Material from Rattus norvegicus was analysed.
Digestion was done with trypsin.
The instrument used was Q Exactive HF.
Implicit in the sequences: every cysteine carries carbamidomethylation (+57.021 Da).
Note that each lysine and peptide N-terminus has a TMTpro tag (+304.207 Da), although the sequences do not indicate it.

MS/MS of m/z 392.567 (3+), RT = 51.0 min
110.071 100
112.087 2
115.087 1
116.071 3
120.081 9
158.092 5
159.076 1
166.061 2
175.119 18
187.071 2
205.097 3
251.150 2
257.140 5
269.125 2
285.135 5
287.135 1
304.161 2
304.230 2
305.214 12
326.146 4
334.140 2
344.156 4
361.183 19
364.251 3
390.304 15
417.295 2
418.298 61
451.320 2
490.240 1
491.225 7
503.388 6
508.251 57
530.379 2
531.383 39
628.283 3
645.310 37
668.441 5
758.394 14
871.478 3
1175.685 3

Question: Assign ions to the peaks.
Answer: 110.071: imm. H; 112.087: imm. R-NH3; 120.081: imm. F; 158.092: y1-NH3; 159.076: GE-CO internal; 175.119: y1; 187.071: GE internal; 205.097: FG internal; 251.150: IH internal; 257.140: HF-CO internal; 285.135: HF internal; 287.135: y2-NH3; 304.161: y2; 305.214: intact tag; 334.140: FGE internal; 344.156: y3-NH3; 361.183: y3; 390.304: a1; 418.298: b1; 490.240: y4-H2O; 491.225: y4-NH3; 503.388: a2; 508.251: y4; 531.383: b2; 628.283: y5-NH3; 645.310: y5; 668.441: b3; 758.394: y6; 1175.685: prec

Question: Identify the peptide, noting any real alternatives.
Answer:
#1 LIHFGER (0.99)

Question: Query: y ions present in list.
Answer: y1, y2, y3, y4, y5 and y6.

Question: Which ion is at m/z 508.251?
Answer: m/z 508.251 = y4; the last 4 residues (FGER), charge 1+.

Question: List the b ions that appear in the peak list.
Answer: b1, b2 and b3.

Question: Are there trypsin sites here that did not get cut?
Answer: Missed cleavages: none.